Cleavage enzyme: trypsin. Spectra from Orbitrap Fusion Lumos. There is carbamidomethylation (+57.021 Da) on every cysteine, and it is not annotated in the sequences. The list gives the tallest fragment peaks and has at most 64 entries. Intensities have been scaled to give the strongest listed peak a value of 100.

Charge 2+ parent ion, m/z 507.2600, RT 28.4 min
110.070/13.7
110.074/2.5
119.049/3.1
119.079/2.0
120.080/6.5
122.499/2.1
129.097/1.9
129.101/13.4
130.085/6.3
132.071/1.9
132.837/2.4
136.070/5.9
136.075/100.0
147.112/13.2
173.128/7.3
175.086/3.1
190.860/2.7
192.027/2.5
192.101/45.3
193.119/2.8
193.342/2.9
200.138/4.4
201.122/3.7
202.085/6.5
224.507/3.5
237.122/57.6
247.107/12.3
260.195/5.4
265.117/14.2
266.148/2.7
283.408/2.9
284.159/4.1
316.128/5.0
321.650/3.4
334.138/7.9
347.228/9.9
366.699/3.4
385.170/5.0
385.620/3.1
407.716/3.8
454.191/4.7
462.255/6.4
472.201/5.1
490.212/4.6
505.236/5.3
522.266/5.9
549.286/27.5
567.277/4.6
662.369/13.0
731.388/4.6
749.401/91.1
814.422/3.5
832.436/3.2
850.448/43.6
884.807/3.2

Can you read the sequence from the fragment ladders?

From precursor m/z 507.2600 and charge 2+, the neutral mass comes to 1012.505 Da.

Reading from the C-terminal end, the y series starts at water plus a proton (19.018):
y1 147.112: +128.094 = K
y2 260.195: +113.083 = L/I
y3 347.228: +87.033 = S
y4 462.255: +115.027 = D
y5 549.286: +87.031 = S
y6 662.369: +113.083 = L/I
y7 749.401: +87.032 = S
y8 850.448: +101.047 = T
Beyond the last y ion, up to the whole peptide (MH+): 163.06 = Y

The peptide comes out as YTSLSDSIK, calculated mass 1012.508 Da. These steps cannot tell L from I.

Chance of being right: 0.99
Ions assigned:
129.10: y1-H2O
130.09: y1-NH3
136.08: immonium Y
147.11: y1
173.13: internal-SL-CO
201.12: internal-SL
237.12: a2
247.11: b2-H2O
260.20: y2
265.12: b2
334.14: b3-H2O
347.23: y3
462.26: y4
549.29: y5
662.37: y6
731.39: y7-H2O
749.40: y7
832.44: y8-H2O
850.45: y8